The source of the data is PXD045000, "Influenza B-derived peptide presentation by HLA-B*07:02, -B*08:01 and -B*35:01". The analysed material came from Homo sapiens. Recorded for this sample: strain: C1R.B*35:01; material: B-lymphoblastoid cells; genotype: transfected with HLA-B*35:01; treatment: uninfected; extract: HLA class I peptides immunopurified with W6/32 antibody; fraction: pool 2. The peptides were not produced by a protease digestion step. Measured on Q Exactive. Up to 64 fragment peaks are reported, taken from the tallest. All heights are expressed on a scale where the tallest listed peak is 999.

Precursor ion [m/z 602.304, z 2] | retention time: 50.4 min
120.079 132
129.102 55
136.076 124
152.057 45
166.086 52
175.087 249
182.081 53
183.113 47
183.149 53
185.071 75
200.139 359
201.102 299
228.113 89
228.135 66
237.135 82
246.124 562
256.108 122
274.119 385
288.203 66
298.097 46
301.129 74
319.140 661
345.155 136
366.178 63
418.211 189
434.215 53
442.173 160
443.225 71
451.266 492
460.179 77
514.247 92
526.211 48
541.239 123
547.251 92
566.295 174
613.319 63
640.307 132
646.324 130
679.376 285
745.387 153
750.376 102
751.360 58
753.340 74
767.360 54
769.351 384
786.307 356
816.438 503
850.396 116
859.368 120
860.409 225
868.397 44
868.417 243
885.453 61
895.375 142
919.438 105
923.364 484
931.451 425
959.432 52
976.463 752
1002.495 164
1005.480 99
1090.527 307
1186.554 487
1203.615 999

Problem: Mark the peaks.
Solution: 136.076 imm. Y, 182.081 y1, 451.266 y3, 566.295 y4, 679.376 y5, 753.340 b7, 816.438 y6, 919.438 y7, 1005.480 b9-NH3

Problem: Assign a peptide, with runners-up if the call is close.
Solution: GNICHIDLRY
Reliability: 99%
Close rivals: none

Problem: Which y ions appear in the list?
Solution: y1, y3, y4, y5, y6 and y7.

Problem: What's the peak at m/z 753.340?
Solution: The peak at m/z 753.340 is assigned to b7, which represents the first 7 residues (GNICHID), charge 1+.